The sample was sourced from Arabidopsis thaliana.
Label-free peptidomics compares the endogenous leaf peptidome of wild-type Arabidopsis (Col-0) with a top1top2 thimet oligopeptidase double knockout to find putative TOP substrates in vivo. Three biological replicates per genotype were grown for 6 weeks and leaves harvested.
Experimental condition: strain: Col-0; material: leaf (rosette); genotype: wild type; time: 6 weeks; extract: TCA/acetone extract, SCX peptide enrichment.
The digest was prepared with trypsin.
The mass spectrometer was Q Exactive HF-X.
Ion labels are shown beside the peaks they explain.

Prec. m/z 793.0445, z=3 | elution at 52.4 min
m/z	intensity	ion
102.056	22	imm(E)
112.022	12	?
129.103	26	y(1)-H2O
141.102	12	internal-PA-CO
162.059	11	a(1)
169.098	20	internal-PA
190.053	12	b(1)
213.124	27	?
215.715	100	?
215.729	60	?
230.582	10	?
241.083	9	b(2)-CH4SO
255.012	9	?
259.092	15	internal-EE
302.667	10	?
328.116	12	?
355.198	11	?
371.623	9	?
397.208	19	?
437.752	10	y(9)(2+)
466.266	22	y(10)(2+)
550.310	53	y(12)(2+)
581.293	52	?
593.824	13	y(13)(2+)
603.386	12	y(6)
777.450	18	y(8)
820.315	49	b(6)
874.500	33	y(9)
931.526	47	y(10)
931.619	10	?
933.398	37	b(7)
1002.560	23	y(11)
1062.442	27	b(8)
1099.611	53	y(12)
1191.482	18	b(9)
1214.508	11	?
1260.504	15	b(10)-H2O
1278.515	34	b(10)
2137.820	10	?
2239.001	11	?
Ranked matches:
  [Acetyl]-M[Oxidation]DRTEEIEESPAGPSSGSAKLK (secure)
Modified residues: acetylation on the N-terminus and oxidation on M1; Molecular formula: C97H161N27O40S; Calculated mass: 2376.1115 Da; Error: +0.1 ppm; Cleavages seen: 11 of 21; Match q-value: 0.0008; Order not fixed by the main ion series: D2-E6, G17-K22